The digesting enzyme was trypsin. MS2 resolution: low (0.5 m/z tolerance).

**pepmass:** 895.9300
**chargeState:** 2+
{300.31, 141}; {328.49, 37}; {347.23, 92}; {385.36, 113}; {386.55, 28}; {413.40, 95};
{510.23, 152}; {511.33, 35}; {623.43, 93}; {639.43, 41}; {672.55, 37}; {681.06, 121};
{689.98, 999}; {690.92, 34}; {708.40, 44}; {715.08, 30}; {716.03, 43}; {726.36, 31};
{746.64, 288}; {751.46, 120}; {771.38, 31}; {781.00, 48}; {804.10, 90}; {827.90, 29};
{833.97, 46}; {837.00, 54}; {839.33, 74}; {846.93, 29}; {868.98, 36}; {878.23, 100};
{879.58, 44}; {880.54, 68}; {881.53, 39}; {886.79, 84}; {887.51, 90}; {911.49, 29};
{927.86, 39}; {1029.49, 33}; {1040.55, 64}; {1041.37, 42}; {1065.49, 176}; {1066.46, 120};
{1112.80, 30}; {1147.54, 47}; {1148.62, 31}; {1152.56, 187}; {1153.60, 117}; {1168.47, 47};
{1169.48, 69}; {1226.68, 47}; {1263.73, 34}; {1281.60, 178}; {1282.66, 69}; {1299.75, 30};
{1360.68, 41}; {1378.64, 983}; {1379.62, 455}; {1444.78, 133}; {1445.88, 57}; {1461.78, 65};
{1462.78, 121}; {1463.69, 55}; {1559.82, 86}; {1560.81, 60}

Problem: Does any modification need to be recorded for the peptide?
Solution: No, none.

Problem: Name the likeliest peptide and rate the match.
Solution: LADLPESGQEQLYDGR
Confidence: secure, 99%

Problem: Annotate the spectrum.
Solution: 300.31 [b3+] | 347.23 [y3+] | 385.36 [a4+] | 413.40 [b4+] | 510.23 [y4+] | 511.33 [y4+ isotope] | 623.43 [y5+] | 639.43 [b6+] | 681.06 [y12-H2O++] | 689.98 [y12++] | 708.40 [b7-H2O+] | 726.36 [b7+] | 746.64 [y13++] | 751.46 [y6+] | 804.10 [y14++] | 880.54 [y7+] | 881.53 [y7+ isotope] | 886.79 [p-H2O++] | 911.49 [b9+] | 1040.55 [b10+] | 1041.37 [b10+ isotope] | 1065.49 [y9+] | 1066.46 [y9+ isotope] | 1152.56 [y10+] | 1153.60 [y10+ isotope] | 1168.47 [b11+] | 1281.60 [y11+] | 1282.66 [y11+ isotope] | 1360.68 [y12-H2O+] | 1378.64 [y12+] | 1379.62 [y12+ isotope] | 1444.78 [b13+] | 1445.88 [b13+ isotope] | 1559.82 [b14+] | 1560.81 [b14+ isotope]

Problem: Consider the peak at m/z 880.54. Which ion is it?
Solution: Ion: y7+. m/z: 880.54. Corresponds to the last 7 residues (EQLYDGR), charge 1+.